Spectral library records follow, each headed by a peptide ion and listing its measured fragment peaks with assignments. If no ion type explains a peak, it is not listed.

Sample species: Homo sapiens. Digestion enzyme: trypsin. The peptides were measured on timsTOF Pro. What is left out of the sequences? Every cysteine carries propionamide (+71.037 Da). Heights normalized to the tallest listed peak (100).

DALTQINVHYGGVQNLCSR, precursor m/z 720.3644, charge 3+
272.161, 3 "a3" | 300.159, 14 "b3" | 383.193, 9 "b4-18" | 387.186, 4 "y6-18^2" | 401.203, 17 "b4" | 436.199, 15 "y3" | 511.253, 8 "b5-18" | 529.263, 6 "b5" | 549.282, 9 "y4" | 620.645, 9 "y16^3"
624.337, 5 "b6-18" | 642.347, 7 "b6" | 652.815, 19 "y11^2" | 658.341, 13 "y17^3" | 663.323, 20 "y5" | 682.018, 3 "y18^3" | 702.346, 6 "y12^2" | 714.356, 22 "parent-18^3" | 714.692, 33 "parent-18^3 iso1" | 759.366, 28 "y13^2"
791.383, 20 "y6" | 807.397, 8 "y14-17^2" | 815.909, 51 "y14^2" | 870.926, 3 "y15-18^2" | 871.424, 15 "y15-17^2" | 879.938, 39 "y15^2" | 921.954, 9 "y16-17^2" | 930.460, 100 "y16^2" | 947.479, 6 "y8" | 978.493, 4 "y17-17^2"
987.005, 22 "y17^2" | 1004.493, 24 "y9" | 1167.552, 13 "y10" | 1304.613, 7 "y11"
Est. probability: 99%